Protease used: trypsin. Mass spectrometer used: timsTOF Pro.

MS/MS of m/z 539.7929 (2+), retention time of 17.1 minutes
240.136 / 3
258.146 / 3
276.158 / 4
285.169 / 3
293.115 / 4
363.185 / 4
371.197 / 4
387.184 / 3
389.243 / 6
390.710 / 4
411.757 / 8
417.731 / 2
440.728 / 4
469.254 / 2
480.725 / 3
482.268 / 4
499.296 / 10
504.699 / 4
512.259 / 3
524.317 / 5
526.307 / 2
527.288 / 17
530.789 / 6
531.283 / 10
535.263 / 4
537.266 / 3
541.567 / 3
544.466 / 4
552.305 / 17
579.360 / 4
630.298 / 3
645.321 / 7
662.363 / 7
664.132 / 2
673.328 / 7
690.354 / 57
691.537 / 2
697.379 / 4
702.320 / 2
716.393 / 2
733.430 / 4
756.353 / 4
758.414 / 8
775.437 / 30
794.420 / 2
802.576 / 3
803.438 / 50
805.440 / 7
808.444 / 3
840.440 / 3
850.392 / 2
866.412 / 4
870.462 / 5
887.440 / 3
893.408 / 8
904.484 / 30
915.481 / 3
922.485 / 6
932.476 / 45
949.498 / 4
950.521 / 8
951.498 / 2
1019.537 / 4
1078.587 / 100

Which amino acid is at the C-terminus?
It is lysine (K).

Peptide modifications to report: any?
The answer is no.

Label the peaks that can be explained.
276.158 -> y2; 389.243 -> y3; 552.305 -> y4; 794.420 -> y6; 922.485 -> y7; 285.169 -> b2; 527.288 -> b4; 690.354 -> b5; 803.438 -> b6; 932.476 -> b7; 258.146 -> y2-H2O; 904.484 -> y7-H2O; 673.328 -> b5-NH3; 499.296 -> a4; 662.363 -> a5; 530.789 -> parent-H2O²⁺; 531.283 -> parent-NH3²⁺; 1078.587 -> parent

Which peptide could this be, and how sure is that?
RQLEYLEK
Conf.: firm

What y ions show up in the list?
y2, y3, y4, y6 and y7.

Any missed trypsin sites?
Missed after R1; count 1.

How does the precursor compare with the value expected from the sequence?
Calculated m/z 539.7982 implies an error of -9.8 ppm.

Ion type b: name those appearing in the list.
b2, b4, b5, b6 and b7.